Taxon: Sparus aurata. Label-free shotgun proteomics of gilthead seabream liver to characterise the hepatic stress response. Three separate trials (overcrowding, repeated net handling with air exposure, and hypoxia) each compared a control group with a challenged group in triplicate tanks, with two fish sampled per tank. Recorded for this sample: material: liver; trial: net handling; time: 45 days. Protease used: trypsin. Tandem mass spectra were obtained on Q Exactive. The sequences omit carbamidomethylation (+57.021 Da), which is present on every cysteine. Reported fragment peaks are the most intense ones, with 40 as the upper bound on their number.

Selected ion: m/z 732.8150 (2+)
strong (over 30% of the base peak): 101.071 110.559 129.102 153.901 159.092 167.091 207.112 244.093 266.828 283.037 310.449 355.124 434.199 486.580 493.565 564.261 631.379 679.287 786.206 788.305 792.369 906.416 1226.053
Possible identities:
  EDQWNIDSDTNK - 90%
Molecular formula: C60H89N17O26
Calculated mass: 1463.6165 Da
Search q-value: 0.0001
Measured neutral mass: 1463.615 Da
Peak annotations:
mz,ion
564.26,y5
679.29,y6
792.37,y7
906.42,y8
129.10,y1-H2O
355.12,b3-H2O
101.07,imm Q
159.09,imm W